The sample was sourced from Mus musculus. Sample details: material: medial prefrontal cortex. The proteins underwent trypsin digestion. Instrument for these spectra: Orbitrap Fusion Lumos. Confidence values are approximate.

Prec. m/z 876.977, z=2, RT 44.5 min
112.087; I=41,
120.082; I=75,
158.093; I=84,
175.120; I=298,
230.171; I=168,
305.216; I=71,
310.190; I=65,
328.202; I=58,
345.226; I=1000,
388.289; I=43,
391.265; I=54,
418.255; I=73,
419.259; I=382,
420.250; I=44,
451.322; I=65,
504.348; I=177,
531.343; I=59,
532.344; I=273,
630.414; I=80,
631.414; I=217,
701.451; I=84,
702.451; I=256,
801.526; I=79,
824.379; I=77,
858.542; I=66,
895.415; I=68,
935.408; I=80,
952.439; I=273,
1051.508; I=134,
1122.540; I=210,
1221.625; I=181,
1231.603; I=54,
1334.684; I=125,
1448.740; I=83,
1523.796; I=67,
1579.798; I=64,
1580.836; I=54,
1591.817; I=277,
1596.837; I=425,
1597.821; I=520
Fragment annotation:
  112.087 Imm-R-NH3
  120.082 Imm-F
  158.093 y1-NH3
  175.120 y1
  305.216 whole tag
  328.202 y3-NH3
  345.226 y3
  391.265 a1
  419.259 b1
  504.348 a2
  532.344 b2
  631.414 b3
  702.451 b4
  801.526 b5
  824.379 y7
  858.542 b6
  895.415 y8
  935.408 y9-NH3
  952.439 y9
  1051.508 y10
  1122.540 y11
  1221.625 y12
  1334.684 y13
  1448.740 b12-NH3
Peptide candidates: {"(tmtpro)-NIVAVGAGFC(cam)DGLR": "almost certain"}
Theoretical neutral mass: 1751.9313 Da
Explained intensity: 67%
Source protein: Glycerol-3-phosphate dehydrogenase 1-like protein (Gpd1l, Q3ULJ0)
Protein positions: 207-220
Species: Mus musculus